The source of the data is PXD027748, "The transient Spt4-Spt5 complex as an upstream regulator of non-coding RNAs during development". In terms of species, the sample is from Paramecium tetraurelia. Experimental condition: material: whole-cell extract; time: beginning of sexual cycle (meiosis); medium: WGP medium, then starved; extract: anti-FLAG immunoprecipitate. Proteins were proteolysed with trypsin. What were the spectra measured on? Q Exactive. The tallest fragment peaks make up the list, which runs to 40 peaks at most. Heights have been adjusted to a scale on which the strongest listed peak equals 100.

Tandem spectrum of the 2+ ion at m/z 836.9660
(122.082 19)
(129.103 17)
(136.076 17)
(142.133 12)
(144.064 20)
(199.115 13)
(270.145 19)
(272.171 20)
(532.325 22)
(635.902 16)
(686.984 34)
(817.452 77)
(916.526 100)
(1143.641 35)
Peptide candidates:
#1 SSLLENIVGLDFLPR (very likely, 90%)
Modified residues: none | Molecular formula: C76H125N19O23 | Precursor mass error: -1.3 ppm | Intensity explained: 65% | Precursor neutral mass: 1671.917 Da
Ion assignments:
ion	m/z
b3-H2O	270.15
y2	272.17
y4	532.33
y7	817.45
y8	916.53
y10	1143.64